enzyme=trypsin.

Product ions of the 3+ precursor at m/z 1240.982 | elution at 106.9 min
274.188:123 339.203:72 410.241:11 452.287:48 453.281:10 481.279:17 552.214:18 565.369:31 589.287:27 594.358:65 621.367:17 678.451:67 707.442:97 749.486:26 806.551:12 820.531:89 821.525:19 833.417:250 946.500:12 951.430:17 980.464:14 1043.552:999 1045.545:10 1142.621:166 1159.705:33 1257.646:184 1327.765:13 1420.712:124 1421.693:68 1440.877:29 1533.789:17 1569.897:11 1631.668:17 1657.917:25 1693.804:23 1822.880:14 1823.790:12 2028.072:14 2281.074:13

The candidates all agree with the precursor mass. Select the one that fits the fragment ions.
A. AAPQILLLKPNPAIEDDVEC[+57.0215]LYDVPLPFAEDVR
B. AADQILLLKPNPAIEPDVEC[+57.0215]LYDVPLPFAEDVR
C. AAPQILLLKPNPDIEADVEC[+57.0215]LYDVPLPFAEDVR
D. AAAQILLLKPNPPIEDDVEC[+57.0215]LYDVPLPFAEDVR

A = AAPQILLLKPNPAIEDDVEC[+57.0215]LYDVPLPFAEDVR. Tally of matched b and y ions: 19 for A, 12 for B, 17 for C and 14 for D.

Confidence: confident, 99%
Annotated peaks: 274.19 = y2, 339.20 = PQI internal, 410.24 = APQI internal, 452.29 = PQIL internal, 453.28 = a5, 481.28 = b5, 552.21 = C[+57.0215]LYD internal, 565.37 = PQILL internal, 589.29 = y5, 594.36 = b6, 678.45 = PQILLL internal, 707.44 = b7, 820.53 = b8, 833.42 = y7, 946.50 = y8, 1043.55 = y9, 1142.62 = y10, 1159.71 = b11, 1257.65 = y11, 1420.71 = y12, 1440.88 = b14, 1533.79 = y13, 1693.80 = y14, 1822.88 = y15, 2028.07 = b19, 2281.07 = y19